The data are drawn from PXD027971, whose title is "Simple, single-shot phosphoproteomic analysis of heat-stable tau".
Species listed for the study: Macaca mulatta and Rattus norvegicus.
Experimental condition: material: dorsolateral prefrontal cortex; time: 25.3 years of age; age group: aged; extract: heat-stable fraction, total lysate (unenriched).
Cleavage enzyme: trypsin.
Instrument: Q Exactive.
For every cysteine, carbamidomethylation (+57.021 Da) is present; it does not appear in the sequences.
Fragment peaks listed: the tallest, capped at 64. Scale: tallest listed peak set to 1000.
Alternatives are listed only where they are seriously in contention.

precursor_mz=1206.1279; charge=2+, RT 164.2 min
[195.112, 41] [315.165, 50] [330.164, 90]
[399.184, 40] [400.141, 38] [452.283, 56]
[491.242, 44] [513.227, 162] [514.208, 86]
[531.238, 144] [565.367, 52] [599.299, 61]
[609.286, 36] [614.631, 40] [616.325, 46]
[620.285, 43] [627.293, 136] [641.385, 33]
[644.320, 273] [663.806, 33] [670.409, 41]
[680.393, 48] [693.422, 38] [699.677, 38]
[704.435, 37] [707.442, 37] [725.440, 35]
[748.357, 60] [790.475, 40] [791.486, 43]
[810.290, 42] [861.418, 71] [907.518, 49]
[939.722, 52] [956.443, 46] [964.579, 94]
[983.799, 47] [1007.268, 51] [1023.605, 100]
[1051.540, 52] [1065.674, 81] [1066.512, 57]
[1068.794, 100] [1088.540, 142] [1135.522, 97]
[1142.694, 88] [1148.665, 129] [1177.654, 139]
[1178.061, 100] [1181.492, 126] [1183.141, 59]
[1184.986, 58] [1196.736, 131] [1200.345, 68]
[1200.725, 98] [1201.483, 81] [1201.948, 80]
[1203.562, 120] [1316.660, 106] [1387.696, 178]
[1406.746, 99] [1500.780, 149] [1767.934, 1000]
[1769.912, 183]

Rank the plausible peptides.
* TDLSNIPGLLAIDQVLQEESQK 90%

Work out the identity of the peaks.
491.242 y4 | 620.285 y5 | 861.418 y7 | 1088.540 y9 | 1316.660 y11 | 1387.696 y12 | 1500.780 y13 | 1767.934 y16 | 330.164 b3 | 531.238 b5 | 644.320 b6 | 399.184 b4-18 | 513.227 b5-18 | 514.208 b5-17 | 627.293 b6-17 | 616.325 a6 | 315.165 int(LSN) | 452.283 int(PGLLA) | 565.367 int(PGLLAI)

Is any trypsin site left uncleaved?
The peptide contains none.

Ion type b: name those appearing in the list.
b3, b5 and b6.

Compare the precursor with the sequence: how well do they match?
The calculated value is m/z 1206.1368, and the resulting error is -7.4 ppm.